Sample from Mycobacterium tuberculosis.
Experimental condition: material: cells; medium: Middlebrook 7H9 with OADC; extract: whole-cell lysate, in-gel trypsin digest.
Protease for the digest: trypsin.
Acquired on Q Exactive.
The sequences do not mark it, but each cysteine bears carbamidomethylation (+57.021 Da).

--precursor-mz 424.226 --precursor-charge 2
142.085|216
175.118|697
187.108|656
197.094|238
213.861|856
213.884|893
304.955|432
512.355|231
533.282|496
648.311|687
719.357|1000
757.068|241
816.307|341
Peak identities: y1 = 175.118 | y4 = 533.282 | y5 = 648.311 | y6 = 719.357
Top candidate: KADQMVR
Posterior probability: 0.99
Molecular formula: C34H62N12O11S; Calculated mass: 846.4382 Da; Explained intensity: 41%; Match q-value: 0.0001; From protein: Large ribosomal subunit protein uL1 (rplA, P9WHC7); Residues: 54-60; Taxon: Mycobacterium tuberculosis; Precursor neutral mass: 846.437 Da